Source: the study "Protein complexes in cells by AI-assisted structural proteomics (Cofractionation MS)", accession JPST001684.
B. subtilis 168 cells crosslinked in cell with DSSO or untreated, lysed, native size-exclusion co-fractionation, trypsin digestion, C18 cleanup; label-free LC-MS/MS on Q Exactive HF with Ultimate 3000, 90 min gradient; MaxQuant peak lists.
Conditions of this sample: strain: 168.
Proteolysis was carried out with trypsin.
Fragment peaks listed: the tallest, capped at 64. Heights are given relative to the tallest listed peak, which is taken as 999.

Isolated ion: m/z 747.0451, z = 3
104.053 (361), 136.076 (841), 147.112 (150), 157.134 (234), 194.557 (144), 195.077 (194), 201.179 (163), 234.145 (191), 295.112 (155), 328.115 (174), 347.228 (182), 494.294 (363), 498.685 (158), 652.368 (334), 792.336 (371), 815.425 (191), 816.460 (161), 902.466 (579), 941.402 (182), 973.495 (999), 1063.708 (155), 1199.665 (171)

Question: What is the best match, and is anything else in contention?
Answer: ETDSTLYMVLLASYSAFLSK [0.99]

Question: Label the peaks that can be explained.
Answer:
- 973.50: y9
- 136.08: imm Y
- 902.47: y8
- 792.34: b7-H2O
- 494.29: y4
- 104.05: imm M
- 652.37: y6
- 815.43: y7
- 234.15: y2
- 941.40: b8
- 347.23: y3
- 328.12: b3-H2O
- 1199.67: y11
- 295.11: internal YM
- 147.11: y1

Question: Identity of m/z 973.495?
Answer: m/z 973.495, ion y9, the last 9 residues (ASYSAFLSK), charge 1+.

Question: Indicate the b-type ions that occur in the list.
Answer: b8.